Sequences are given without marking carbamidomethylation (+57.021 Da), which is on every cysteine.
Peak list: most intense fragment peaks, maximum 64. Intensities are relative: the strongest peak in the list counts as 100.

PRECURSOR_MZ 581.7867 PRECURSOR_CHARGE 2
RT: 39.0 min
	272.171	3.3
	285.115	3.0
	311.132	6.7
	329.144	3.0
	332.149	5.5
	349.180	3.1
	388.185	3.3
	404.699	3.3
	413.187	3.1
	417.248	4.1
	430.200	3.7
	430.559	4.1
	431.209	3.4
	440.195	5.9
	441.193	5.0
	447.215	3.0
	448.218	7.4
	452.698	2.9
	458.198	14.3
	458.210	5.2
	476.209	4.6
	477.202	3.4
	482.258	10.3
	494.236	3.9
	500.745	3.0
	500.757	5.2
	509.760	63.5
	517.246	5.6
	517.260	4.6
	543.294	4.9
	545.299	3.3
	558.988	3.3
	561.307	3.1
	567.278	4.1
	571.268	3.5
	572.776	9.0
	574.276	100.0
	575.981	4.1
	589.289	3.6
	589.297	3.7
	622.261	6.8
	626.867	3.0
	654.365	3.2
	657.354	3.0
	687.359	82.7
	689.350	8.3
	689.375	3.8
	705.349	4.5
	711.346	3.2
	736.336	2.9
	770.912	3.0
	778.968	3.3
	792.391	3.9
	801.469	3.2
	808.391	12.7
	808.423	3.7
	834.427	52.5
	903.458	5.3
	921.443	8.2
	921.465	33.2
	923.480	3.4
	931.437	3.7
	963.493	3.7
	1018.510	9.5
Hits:
1. SGPSFIGNMPR [0.99]
Modifications: none; Elemental formula: C50H79N15O15S; Intensity explained: 67%; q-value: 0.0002; Organism: Candidatus Lokiarchaeum; Observed mass: 1161.559 Da
Fragment matches: 272.171 y2 | 311.132 b4-18 | 329.144 b4 | 448.218 a5 | 458.198 b5-18 | 476.209 b5 | 500.757 y9-18(2+) | 509.760 y9(2+) | 517.260 y4 | 572.776 p-18(2+) | 574.276 y5 | 589.297 b6 | 687.359 y6 | 834.427 y7 | 903.458 y8-18 | 921.465 y8 | 1018.510 y9

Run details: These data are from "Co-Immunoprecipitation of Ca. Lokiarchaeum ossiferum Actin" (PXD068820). The material is from Candidatus Lokiarchaeum ossiferum. Experimental condition: material: formaldehyde-crosslinked cell lysate; treatment: anti-Lokiactin antibody pull-down; extract: immunoprecipitation, on-bead digest. The digesting enzyme was trypsin. MS used: timsTOF HT.